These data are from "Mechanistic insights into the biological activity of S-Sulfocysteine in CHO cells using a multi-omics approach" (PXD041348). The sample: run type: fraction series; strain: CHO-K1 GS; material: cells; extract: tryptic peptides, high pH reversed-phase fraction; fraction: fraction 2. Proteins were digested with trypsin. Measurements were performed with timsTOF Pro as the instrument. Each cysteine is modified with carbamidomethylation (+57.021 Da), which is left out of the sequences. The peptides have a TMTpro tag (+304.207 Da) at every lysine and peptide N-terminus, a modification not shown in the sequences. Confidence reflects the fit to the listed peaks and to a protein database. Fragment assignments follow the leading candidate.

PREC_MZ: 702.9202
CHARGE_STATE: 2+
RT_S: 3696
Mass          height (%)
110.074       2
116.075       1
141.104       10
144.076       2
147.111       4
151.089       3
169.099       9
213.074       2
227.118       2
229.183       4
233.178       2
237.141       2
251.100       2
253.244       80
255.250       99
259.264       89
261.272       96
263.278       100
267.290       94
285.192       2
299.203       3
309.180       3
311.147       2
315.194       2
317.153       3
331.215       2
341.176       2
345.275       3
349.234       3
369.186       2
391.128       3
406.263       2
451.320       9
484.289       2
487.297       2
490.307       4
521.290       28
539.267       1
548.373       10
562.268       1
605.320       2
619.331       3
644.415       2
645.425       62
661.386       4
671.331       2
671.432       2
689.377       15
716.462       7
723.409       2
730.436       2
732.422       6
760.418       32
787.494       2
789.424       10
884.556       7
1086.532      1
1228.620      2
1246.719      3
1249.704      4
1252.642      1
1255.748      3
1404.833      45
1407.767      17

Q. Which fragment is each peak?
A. b1 (406.263) | y1 (451.320) | b2 (521.290) | y2 (548.373) | y3 (645.425) | a4 (661.386) | b4 (689.377) | y4 (716.462) | a5 (732.422) | b5 (760.418) | y5 (787.494) | y6 (884.556) | precursor (1404.833)

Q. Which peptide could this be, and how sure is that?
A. TDPAAPPK (confidence 0.99)

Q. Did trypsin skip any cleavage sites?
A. Zero missed sites.